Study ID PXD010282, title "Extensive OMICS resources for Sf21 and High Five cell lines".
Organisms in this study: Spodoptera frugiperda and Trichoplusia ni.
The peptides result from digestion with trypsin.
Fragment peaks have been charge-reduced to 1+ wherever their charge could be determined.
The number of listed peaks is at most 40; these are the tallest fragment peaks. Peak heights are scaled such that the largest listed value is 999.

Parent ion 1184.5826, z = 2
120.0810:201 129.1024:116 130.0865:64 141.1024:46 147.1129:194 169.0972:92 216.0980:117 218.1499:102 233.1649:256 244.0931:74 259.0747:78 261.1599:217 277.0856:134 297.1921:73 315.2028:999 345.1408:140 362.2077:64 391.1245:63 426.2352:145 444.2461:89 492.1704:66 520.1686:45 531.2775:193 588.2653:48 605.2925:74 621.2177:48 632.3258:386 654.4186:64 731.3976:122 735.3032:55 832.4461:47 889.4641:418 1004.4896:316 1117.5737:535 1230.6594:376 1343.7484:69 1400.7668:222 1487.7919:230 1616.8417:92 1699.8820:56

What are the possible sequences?
FLTNEM(+15.99)ESGLILDGTVTSEPAK (prob. 99%)

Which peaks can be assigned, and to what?
ion	m/z
immonium F	120.0810
y1-H2O	129.1024
y1-NH3	130.0865
internal PA-CO	141.1024
y1	147.1129
internal PA	169.0972
internal TN	216.0980
y2	218.1499
a2	233.1649
internal NE	244.0931
internal EM(+15.99)-H2O	259.0747
b2	261.1599
internal EM(+15.99)	277.0856
y3-H2O	297.1921
y3	315.2028
internal TNE	345.1408
b3	362.2077
y4-H2O	426.2352
y4	444.2461
internal NEM(+15.99)E	520.1686
y5	531.2775
b5-NH3	588.2653
b5	605.2925
y6	632.3258
y7	731.3976
b6-NH3	735.3032
y8	832.4461
y9	889.4641
y10	1004.4896
y11	1117.5737
y12	1230.6594
y13	1343.7484
y14	1400.7668
y15	1487.7919
y16	1616.8417
y17-CH4SO	1699.8820

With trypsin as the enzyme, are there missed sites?
No missed sites.